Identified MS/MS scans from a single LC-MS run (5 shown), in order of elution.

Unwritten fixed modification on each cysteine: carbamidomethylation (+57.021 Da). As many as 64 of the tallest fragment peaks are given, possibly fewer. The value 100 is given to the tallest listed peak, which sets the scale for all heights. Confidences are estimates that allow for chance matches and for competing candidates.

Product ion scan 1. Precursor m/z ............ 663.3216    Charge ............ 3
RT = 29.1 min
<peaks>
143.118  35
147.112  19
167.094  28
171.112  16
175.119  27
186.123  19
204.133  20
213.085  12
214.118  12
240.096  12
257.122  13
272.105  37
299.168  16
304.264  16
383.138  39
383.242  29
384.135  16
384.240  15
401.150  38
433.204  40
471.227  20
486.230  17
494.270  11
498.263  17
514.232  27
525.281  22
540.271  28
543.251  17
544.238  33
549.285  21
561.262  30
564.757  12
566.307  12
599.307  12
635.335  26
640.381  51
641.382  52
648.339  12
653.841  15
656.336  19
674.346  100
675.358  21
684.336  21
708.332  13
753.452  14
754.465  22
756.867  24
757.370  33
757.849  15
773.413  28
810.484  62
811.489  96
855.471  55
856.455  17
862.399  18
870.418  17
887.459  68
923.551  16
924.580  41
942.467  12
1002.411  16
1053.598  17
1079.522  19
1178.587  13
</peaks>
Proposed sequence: AVQQATGCEGVNVLQNN(deam)GK (90%); or AVQQATGCEGVNVLQN(deam)NGK (10%)
Modified residues: deamidation on N17
Molecular formula: C80H134N26O31S
Calculated mass: 1986.9429 Da
Precursor mass error: +0.0 ppm
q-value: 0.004
Observed mass: 1986.943 Da
Labelled peaks for the first candidate: 143.118 is a2+, 147.112 is y1+, 171.112 is b2+, 186.123 is y2-H2O+, 204.133 is y2+, 299.168 is b3+, 433.204 is y4+, 498.263 is b5+, 544.238 is y5-NH3+, 561.262 is y5+, 599.307 is b6+, 656.336 is b7+, 674.346 is y6+, 773.413 is y7+, 870.418 is y8-NH3+, 887.459 is y8+, 1002.411 is b10+

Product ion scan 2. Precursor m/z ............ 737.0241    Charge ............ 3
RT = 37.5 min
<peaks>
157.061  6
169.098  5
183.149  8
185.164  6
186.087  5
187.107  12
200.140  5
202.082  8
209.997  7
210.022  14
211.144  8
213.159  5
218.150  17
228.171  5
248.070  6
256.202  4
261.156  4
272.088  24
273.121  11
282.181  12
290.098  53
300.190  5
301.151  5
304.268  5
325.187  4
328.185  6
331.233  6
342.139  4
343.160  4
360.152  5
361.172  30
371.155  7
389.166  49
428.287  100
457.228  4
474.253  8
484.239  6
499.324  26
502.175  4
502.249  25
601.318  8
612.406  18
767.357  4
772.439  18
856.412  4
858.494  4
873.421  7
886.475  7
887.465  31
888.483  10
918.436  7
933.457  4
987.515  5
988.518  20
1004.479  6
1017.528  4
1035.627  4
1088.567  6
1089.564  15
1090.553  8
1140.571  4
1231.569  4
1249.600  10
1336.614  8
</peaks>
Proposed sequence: SSDVIVSNASCTTN(deam)CLAPLAK (99%)
Modified residues: deamidation on N14
Molecular formula: C90H153N25O35S2
Calculated mass: 2208.0402 Da
Precursor mass error: +4.6 ppm
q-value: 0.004
Observed mass: 2208.050 Da
Labelled peaks: 157.061 is b2-H2O+, 169.098 is AP internal, 183.149 is PL-CO internal, 185.164 is VI-CO internal, 186.087 is NA internal, 187.107 is VS internal, 200.140 is y2-H2O+, 202.082 is SN internal, 211.144 is PL internal, 213.159 is VI internal, 218.150 is y2+, 248.070 is SC internal, 272.088 is b3-H2O+, 273.121 is SNA internal, 282.181 is LAP internal, 290.098 is b3+, 300.190 is IVS internal, 301.151 is VSN internal, 328.185 is DVI internal, 331.233 is y3+, 360.152 is SNAS internal, 361.172 is a4+, 371.155 is b4-H2O+, 389.166 is b4+, 428.287 is y4+, 474.253 is a5+, 484.239 is b5-H2O+, 499.324 is y5+, 502.249 is b5+, 601.318 is b6+, 612.406 is y6+, 772.439 is y7+, 856.412 is b9-NH3+, 873.421 is b9+, 887.465 is y8+, 988.518 is y9+, 1089.564 is y10+, 1231.569 is y11-H2O+, 1249.600 is y11+, 1336.614 is y12+

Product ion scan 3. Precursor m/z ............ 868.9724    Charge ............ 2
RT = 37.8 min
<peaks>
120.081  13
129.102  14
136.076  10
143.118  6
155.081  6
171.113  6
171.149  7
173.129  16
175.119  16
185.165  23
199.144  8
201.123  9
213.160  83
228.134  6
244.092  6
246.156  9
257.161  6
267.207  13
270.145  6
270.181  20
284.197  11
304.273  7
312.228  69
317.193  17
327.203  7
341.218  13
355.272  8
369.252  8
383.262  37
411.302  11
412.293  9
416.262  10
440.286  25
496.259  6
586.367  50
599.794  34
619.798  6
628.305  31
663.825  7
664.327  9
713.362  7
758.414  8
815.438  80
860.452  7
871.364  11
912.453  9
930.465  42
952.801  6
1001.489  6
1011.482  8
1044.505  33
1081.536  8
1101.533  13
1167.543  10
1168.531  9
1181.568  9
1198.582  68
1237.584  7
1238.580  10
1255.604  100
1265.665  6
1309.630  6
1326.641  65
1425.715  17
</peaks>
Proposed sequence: VLVVAGPGNN(deam)GGDGLVAAR (99%)
Modified residues: deamidation on N10
Molecular formula: C74H125N23O25
Calculated mass: 1735.9217 Da
Precursor mass error: +4.9 ppm
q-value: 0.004
Observed mass: 1735.930 Da
Labelled peaks: 143.118 is VA-CO internal, 155.081 is GP internal, 171.113 is VA internal, 171.149 is VV-CO internal, 175.119 is y1+, 185.165 is a2+, 199.144 is VV internal, 213.160 is b2+, 228.134 is VAG internal, 246.156 is y2+, 270.181 is VVA internal, 284.197 is LVA internal, 312.228 is b3+, 317.193 is y3+, 327.203 is VVAG internal, 341.218 is GLVA internal, 416.262 is y4+, 586.367 is y6+, 599.794 is y13++, 619.798 is y14-NH3++, 628.305 is y14++, 663.825 is y15++, 664.327 is y15++ isotope, 713.362 is y16++, 758.414 is y8+, 815.438 is y9+, 860.452 is precursor-NH3++, 912.453 is y10-H2O+, 930.465 is y10+, 1044.505 is y11+, 1101.533 is y12+, 1198.582 is y13+, 1237.584 is y14-H2O+, 1238.580 is y14-NH3+, 1255.604 is y14+, 1326.641 is y15+, 1425.715 is y16+

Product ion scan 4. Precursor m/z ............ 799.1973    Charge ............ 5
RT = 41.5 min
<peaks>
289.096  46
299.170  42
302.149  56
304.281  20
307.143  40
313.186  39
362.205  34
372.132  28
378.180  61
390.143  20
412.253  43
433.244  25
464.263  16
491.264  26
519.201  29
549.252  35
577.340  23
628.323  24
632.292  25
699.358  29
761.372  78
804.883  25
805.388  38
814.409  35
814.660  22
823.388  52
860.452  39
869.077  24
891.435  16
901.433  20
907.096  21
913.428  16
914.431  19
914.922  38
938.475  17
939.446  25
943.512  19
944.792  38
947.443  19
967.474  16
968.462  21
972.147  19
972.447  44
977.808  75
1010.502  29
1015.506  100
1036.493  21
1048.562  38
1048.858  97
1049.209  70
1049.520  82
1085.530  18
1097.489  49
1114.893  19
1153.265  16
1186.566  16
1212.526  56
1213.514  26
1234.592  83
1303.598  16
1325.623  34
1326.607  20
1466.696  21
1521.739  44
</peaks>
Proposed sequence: GCATFLAQVIVLNHPGEIKN(deam)GYSPVIDCHTAHIACK (98%)
Modified residues: deamidation on N20
Molecular formula: C175H275N49O52S3
Calculated mass: 3990.9543 Da
Precursor mass error: -1.0 ppm
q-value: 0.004
Observed mass: 3990.950 Da
Labelled peaks: 289.096 is b3+, 299.170 is AQV internal, 307.143 is y2+, 313.186 is LAQ internal, 362.205 is TFL internal, 372.132 is b4-H2O+, 378.180 is y3+, 390.143 is b4+, 412.253 is LAQV internal, 433.244 is ATFL internal, 464.263 is VLNH internal, 491.264 is y4+, 519.201 is b5-H2O+, 549.252 is y9++, 628.323 is y5+, 632.292 is b6-H2O+, 699.358 is y6+, 761.372 is y13++, 804.883 is y14++, 805.388 is y14++ isotope, 823.388 is y22+++, 869.077 is y23+++, 907.096 is y24+++, 914.922 is y16++, 944.792 is y25+++, 972.447 is y17++, 977.808 is y26+++, 1015.506 is y27+++, 1036.493 is y18++, 1097.489 is y9+, 1114.893 is y30+++, 1212.526 is y10+, 1234.592 is y22++, 1325.623 is y11+, 1521.739 is y13+

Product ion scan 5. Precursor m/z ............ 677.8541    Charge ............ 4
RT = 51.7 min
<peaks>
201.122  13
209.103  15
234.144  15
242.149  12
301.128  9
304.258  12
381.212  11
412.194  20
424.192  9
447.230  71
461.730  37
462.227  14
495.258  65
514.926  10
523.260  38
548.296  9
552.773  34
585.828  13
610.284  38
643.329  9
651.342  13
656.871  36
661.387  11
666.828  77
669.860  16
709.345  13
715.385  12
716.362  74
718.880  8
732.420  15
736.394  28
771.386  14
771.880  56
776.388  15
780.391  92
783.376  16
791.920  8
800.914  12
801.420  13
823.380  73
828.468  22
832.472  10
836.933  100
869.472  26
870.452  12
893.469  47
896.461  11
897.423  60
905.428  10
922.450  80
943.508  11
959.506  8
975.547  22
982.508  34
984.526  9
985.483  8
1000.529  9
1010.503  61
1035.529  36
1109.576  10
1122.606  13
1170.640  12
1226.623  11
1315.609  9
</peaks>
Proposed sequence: AHSQVWNVLLQVLDDGRLTDSQGR at M+1 (99%)
Modified residues: none
Molecular formula: C116H187N37O38
Calculated mass: 2706.3838 Da
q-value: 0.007
Observed mass: 2707.387 Da (M+1 peak)
Labelled peaks: 209.103 is b2+, 242.149 is LQ internal, 301.128 is WN internal, 412.194 is b7++, 424.192 is b4+, 447.230 is y4+, 461.730 is b8++, 495.258 is y9++, 523.260 is b5+, 552.773 is y10++, 610.284 is y11++, 666.828 is y12++, 709.345 is b6+, 716.362 is y13++, 771.386 is y14-H2O++, 771.880 is y14-NH3++, 776.388 is y7+, 780.391 is y14++, 823.380 is b7+, 836.933 is y15++, 893.469 is y16++, 905.428 is b8-NH3+, 922.450 is b8+, 1035.529 is b9+, 1315.609 is y12-NH3+

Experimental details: Source species: Toxoplasma gondii GT1. The study characterises Daughter Cell Scaffold proteins (DCS1, DCS2, PP2A-B2/DCS3) needed for cytokinetic abscission in Toxoplasma gondii tachyzoites. HA-tagged auxin-degradable strains and the parental Tir1 strain were used in anti-HA co-immunoprecipitations, with input and bound fractions analysed by mass spectrometry to find interacting partners. Recorded for this sample: material: tachyzoites. Digestion enzyme: trypsin. Instrument: Q Exactive.